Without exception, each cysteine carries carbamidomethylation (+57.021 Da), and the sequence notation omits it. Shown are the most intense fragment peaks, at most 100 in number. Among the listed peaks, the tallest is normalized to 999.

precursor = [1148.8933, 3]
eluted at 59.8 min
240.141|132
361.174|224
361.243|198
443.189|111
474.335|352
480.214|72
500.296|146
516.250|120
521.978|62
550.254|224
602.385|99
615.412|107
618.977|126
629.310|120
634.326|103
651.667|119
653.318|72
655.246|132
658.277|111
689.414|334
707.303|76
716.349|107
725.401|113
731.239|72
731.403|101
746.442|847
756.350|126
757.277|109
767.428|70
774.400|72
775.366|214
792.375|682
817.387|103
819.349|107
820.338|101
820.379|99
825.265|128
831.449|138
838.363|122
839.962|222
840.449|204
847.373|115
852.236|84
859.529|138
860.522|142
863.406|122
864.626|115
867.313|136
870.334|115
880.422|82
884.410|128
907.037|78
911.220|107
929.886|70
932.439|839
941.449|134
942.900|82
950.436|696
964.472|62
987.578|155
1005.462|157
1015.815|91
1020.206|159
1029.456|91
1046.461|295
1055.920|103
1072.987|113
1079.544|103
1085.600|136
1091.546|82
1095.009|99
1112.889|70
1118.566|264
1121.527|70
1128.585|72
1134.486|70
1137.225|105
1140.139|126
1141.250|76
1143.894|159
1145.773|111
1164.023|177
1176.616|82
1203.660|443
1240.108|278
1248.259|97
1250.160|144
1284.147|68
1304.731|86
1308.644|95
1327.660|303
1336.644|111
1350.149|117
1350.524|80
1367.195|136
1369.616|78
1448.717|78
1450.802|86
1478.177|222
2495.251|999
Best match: TAYVDELSAPYLEDAEIDFVTDQLGSQLTLK (fairly high, 90%)
Monoisotopic mass: 3443.6872 Da; Precursor error: -8.4 ppm; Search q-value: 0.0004; Protein match: Fe/S biogenesis protein NfuA (nfuA, P63022); Position in protein: 62-92; Taxon: Escherichia coli; Precursor neutral mass: 3443.658 Da; Cleavage: one end was not made by the enzyme
Annotated peaks:
- 361.24: y3
- 474.34: y4
- 550.25: b5
- 602.39: y5
- 689.41: y6
- 725.40: y13²⁺
- 746.44: y7
- 774.40: y14-NH3²⁺
- 792.38: b7
- 859.53: y8
- 932.44: b9-H2O
- 950.44: b9
- 987.58: y9
- 1085.60: y10-NH3
- 1091.55: y29³⁺
- 1203.66: y11
- 2495.25: y22

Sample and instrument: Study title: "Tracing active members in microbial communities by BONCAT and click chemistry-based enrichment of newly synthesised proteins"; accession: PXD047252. Organisms in this study: Saccharomyces cerevisiae and Escherichia coli str. K-12 substr. W3110. The study develops a workflow to enrich newly synthesised proteins labelled by BONCAT (azidohomoalanine) using click chemistry and streptavidin affinity capture for metaproteomics. It was tested on a mixture of AHA-labelled E. coli shifted from glucose to lactose and unlabelled yeast. It was then applied to a laboratory biogas reactor community shifted from glucose to ethanol. The sample: extract: newly synthesised protein eluate (amino acid-blocked streptavidin beads). The sample was digested using trypsin. Recorded on Bruker Daltonics timsTOF series.